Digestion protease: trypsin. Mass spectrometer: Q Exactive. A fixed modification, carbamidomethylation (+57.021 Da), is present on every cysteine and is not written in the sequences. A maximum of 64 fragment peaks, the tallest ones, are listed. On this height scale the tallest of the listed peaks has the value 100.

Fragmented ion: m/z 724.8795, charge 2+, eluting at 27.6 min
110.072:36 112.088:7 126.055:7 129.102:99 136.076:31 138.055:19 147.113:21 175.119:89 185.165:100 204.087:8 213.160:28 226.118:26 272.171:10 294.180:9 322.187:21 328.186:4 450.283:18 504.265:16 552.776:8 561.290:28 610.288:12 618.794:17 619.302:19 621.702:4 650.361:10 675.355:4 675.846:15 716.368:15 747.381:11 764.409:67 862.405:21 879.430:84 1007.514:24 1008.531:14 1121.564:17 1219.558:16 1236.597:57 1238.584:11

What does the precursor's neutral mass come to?
The neutral mass is 1447.744 Da, from (m/z − 1.00728) × 2.

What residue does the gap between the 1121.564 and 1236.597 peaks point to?
The difference is 115.033, which corresponds to aspartate (D), residue mass 115.027.

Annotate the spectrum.
175.119: y1; 322.187: y2; 450.283: y3; 650.361: y5; 764.409: y6; 879.430: y7; 1007.514: y8; 504.265: y8^2; 1121.564: y9; 561.290: y9^2; 1236.597: y10; 618.794: y10^2; 675.355: y11^2; 213.160: b2; 328.186: b3; 747.381: y6-NH3; 862.405: y7-NH3; 552.776: y9-NH3^2; 1219.558: y10-NH3; 610.288: y10-NH3^2; 185.165: a2; 716.368: parent-NH3^2; 112.088: immonium R-NH3

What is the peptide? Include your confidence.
{"VIDNKDNAEKFR": "99%"}

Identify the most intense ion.
m/z 185.165 is a2: the first 2 residues (VI), charge 1+, minus CO.

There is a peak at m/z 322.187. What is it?
The signal at m/z 322.187 corresponds to y2, namely the last 2 residues (FR), charge 1+.

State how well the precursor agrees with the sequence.
The calculated m/z is 724.8782, so the error is +1.7 ppm.